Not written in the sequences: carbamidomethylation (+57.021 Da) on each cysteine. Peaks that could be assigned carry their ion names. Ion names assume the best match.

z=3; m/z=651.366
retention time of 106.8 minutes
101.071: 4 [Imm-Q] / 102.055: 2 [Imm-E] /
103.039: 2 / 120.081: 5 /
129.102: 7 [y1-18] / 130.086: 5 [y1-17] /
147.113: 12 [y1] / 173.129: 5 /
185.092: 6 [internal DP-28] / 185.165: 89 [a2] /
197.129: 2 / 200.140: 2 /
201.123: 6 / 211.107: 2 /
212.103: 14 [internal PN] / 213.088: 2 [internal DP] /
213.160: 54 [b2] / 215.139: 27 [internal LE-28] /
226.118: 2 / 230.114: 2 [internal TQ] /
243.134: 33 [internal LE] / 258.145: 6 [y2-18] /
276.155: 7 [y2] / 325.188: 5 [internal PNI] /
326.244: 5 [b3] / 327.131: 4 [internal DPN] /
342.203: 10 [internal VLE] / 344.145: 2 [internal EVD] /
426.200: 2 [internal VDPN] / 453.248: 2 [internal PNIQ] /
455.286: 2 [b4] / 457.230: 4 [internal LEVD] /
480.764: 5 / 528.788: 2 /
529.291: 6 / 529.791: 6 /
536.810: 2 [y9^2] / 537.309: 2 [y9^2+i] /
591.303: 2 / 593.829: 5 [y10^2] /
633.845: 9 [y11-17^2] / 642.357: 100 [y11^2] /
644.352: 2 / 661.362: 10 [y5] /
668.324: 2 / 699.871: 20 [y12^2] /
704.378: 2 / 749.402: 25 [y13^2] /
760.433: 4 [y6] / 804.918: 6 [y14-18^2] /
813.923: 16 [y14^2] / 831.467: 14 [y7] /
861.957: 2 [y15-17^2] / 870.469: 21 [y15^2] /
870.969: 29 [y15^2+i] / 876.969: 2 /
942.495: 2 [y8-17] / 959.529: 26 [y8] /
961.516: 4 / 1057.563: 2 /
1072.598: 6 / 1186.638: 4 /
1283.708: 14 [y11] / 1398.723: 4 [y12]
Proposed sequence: LVLEVDPNIQAVRTQEK, probability 0.99
Modified residues: none | Molecular formula: C85H146N24O28 | Bonds covered: 13 of 16 | Organism: Homo sapiens | Precursor neutral mass: 1951.076 Da

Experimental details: organism=Homo sapiens. Conditions of this sample: method: Q Exactive, LC-MS/MS. How were the ions fragmented? By HCD.